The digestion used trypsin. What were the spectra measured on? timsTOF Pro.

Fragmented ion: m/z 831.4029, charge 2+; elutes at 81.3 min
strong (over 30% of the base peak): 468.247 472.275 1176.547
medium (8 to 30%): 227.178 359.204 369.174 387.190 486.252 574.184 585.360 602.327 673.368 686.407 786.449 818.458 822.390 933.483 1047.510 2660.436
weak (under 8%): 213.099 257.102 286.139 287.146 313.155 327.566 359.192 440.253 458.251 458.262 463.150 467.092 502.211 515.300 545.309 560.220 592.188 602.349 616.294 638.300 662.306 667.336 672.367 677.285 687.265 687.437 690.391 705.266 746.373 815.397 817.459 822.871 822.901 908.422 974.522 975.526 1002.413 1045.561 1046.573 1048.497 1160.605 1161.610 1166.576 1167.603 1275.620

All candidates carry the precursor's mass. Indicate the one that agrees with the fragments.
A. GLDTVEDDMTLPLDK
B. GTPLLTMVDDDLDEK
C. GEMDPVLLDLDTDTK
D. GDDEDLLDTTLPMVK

GLDTVEDDMTLPLDK, candidate A. Matched fragment ions of the b and y series: 11 for A, 0 for B, 0 for C and 0 for D.

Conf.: high
Fragment matches:
y4	472.28
y5 +L	585.36
y6 +T	686.41
y7 +M	817.46
y9 +DD	1047.51
y10 +E	1176.55
y11 +V	1275.62
y11²⁺	638.30
b3 +GLD	286.14
b4 +T	387.19
b5 +V	486.25
b4-H2O	369.17
b5-H2O	468.25
a4	359.19
a5	458.26
prec-H2O²⁺	822.39
prec-NH3²⁺	822.90
int(DDMT)	463.15